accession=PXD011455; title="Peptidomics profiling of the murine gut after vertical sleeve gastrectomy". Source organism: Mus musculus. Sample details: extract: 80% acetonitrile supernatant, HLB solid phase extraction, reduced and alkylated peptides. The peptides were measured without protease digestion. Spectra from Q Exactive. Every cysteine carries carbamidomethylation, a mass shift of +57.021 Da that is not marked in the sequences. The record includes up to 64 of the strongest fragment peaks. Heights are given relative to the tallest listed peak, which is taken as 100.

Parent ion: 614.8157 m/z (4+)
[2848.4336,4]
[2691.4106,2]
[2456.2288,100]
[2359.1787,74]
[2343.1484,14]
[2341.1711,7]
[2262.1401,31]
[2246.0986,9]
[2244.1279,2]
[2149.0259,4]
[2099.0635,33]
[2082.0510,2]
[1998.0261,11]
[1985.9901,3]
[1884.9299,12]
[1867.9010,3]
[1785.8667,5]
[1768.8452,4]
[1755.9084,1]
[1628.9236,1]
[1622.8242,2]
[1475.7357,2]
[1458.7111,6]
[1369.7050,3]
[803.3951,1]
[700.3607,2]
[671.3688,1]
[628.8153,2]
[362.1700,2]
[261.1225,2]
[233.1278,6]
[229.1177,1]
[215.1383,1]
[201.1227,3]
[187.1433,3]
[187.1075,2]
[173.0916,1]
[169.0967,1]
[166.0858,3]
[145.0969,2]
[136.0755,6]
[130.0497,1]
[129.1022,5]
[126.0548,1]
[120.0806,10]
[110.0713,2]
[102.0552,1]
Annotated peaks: y12 1475.7357 | y13 +F 1622.8242 | y14 +Y 1785.8667 | y15 +V 1884.9299 | y16 +I 1998.0261 | y17 +T 2099.0635 | y17^3 700.3607 | y18 +Y 2262.1401 | y19 +P 2359.1787 | b6 671.3688 | y12-NH3 1458.7111 | y13-NH3^2 803.3951 | y14-NH3 1768.8452 | y15-NH3 1867.9010 | y17-NH3 2082.0510 | y18-H2O 2244.1279 | y19-H2O 2341.1711 | precursor 2456.2288 | internal TI-CO 187.1433 | internal TI 215.1383 | internal PY-CO 233.1278 | internal PY 261.1225 | internal PYT 362.1700 | immonium E 102.0552 | immonium F 120.0806 | immonium Y 136.0755
Proposed sequence: PPYTIVYFPVRGRCEAMRML - strong
Modified residues: only the fixed ones
Chemical formula: C111H174N30O27S3
Mass error: +0.4 ppm
Intensity explained: 83%
Backbone bonds with an ion: 8 of 19
Taxon: Mus musculus
Order taken from the database: P9-L20